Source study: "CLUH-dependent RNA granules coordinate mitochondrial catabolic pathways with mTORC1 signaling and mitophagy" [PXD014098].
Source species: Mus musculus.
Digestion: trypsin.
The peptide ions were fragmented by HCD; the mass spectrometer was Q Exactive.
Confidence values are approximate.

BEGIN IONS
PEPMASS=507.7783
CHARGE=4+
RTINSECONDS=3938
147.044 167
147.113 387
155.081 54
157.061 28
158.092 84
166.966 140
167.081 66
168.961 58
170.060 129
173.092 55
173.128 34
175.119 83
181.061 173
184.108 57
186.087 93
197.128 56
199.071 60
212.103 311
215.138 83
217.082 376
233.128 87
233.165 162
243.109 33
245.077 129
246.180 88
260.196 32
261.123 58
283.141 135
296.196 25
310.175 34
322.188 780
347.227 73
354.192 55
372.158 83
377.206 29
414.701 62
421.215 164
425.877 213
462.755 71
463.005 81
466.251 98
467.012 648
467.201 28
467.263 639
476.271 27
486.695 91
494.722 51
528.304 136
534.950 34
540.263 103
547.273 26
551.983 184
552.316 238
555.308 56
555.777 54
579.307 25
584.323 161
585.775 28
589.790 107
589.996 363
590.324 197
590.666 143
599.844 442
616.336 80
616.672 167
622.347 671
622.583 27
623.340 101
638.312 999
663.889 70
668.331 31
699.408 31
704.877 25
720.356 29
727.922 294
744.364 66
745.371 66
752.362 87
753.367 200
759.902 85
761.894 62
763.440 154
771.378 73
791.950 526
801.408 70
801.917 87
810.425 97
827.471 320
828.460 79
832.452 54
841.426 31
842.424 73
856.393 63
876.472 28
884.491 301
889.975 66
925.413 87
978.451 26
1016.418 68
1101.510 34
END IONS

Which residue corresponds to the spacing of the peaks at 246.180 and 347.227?
Observed difference: 101.047. Matching residue: threonine (T). Residue mass: 101.048.

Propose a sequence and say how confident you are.
YPNAGAGAKPREQVLETVK
Estimated confidence: 0.99

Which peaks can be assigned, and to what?
- y1, 147.113
- y2, 246.180
- y3, 347.227
- y4, 476.271
- y10²⁺, 599.844
- y11²⁺, 663.889
- y12²⁺, 699.408
- y13²⁺, 727.922
- y14²⁺, 763.440
- y15²⁺, 791.950
- y15³⁺, 528.304
- y16²⁺, 827.471
- y16³⁺, 551.983
- y17²⁺, 884.491
- y17³⁺, 589.996
- y18³⁺, 622.347
- y18⁴⁺, 467.012
- b2, 261.123
- b16²⁺, 841.426
- b2-H2O, 243.109
- a2, 233.128
- int GAG, 186.087
- int PNA, 283.141
- y18⁴⁺+i, 467.263
- y16³⁺+i, 552.316